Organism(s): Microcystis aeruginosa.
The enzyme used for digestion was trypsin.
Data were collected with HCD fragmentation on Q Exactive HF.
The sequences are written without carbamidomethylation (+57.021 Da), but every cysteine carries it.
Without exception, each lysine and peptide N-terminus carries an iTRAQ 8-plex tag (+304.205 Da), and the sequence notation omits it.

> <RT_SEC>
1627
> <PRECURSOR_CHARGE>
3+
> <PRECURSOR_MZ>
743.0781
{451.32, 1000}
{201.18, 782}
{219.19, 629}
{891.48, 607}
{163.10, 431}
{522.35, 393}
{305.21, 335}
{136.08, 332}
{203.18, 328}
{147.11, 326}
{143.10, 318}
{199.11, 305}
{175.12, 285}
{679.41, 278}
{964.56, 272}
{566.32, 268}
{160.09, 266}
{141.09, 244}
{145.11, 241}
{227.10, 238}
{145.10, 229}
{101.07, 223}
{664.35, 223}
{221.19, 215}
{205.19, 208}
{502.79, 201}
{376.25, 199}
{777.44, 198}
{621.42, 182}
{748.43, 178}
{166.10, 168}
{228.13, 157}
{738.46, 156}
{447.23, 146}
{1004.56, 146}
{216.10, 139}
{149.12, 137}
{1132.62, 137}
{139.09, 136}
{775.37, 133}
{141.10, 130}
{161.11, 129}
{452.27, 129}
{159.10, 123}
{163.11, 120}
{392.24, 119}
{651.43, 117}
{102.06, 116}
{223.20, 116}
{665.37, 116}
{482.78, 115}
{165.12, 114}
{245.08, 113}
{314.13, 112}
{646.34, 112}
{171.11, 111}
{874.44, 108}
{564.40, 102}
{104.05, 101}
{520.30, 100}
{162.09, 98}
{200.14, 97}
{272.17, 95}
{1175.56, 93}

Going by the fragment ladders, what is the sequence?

Precursor: m/z 743.0781; charge: 3+; neutral mass: 2226.212 Da.

With water plus a proton (19.018) as the starting point, the y ladder from the C-terminus reads:
y1 451.32: +432.30 = K(+304.21)
y2 564.40: +113.08 = L/I
y3 651.43: +87.03 = S
y4 738.46: +87.03 = S
y6 964.56: +226.10 = a gap that fits E + P (order open)
Going from the last y ion to the whole peptide (MH+): 1262.66 = residues not identified by this step

b-ion series, N-terminus onward, starting at 1.007 (a proton):
b1 392.24: +391.23 = S with the terminal +304.21
b2 520.30: +128.06 = Q
b4 664.35: +144.05 = a gap that fits G + S (order open)
b5 777.44: +113.09 = L/I
b6 891.48: +114.04 = N
b7 1004.56: +113.08 = L/I
b8 1132.62: +128.06 = Q

Between the cleavages of b 1132.62 and y 964.56, by the precursor mass: 131.05 = M

Reading, N- to C-terminus: SQ<144.05>LNLQM<226.10>SSLK (unresolved stretches are given as masses). Mass does not tell L from I, so L stands for either.

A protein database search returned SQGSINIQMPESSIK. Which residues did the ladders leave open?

- GS: calculated 144.053, observed 144.05
- PE: calculated 226.095, observed 226.10
The peptide's calculated mass is 2226.214 Da.

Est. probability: 0.99
Peak identities: y1 = 451.32 | b6 = 891.48 | tag ion = 305.21 | y6 = 964.56 | immonium Q = 101.07 | b4 = 664.35 | b5 = 777.44 | y4 = 738.46 | b7 = 1004.56 | b8 = 1132.62 | b1 = 392.24 | y3 = 651.43 | immonium E = 102.06 | y6^2 = 482.78 | PES internal = 314.13 | b4-H2O = 646.34 | y2 = 564.40 | immonium M = 104.05 | b2 = 520.30